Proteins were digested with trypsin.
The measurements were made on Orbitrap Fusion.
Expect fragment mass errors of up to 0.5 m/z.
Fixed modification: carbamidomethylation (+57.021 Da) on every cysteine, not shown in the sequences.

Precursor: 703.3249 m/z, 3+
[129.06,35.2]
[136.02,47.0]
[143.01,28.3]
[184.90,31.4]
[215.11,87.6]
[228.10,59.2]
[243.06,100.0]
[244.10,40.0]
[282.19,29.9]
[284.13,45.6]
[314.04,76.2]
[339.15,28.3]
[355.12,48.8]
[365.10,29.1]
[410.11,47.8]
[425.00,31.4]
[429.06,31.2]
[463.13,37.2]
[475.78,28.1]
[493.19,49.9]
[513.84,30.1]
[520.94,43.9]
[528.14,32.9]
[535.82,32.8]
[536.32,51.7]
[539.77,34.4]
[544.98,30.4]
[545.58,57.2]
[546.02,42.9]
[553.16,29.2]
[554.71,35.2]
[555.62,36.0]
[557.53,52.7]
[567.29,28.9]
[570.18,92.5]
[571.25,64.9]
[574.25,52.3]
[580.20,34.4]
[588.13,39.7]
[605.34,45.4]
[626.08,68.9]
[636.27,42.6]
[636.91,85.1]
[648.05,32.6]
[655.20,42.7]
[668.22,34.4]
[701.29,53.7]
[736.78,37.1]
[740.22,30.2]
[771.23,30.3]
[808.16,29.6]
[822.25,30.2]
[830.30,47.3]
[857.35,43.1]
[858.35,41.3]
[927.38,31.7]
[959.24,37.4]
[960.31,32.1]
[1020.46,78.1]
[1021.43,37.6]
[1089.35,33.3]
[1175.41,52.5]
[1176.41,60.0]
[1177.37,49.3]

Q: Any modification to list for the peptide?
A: Modifications to report: none.

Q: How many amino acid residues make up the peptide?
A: A total of 19 residues.

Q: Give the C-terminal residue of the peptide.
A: Lysine (K).

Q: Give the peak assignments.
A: 284.13 [y2]; 143.01 [y2++]; 355.12 [y3]; 570.18 [y5]; 701.29 [y6]; 830.30 [y7]; 959.24 [y8]; 544.98 [y9++]; 1175.41 [y10]; 588.13 [y10++]; 243.06 [b2]; 314.04 [b3]; 1020.46 [b10]; 129.06 [y1-H2O]; 553.16 [y5-NH3]; 215.11 [a2]; 136.02 [imm(Y)]; 1021.43 [b10 iso1]

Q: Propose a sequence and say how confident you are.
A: IEAVGVSNYSEEEMSQAHK [0.99]

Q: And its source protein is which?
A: Aldo/keto reductase (Tery_0458, Q119A8), residues 146 to 164.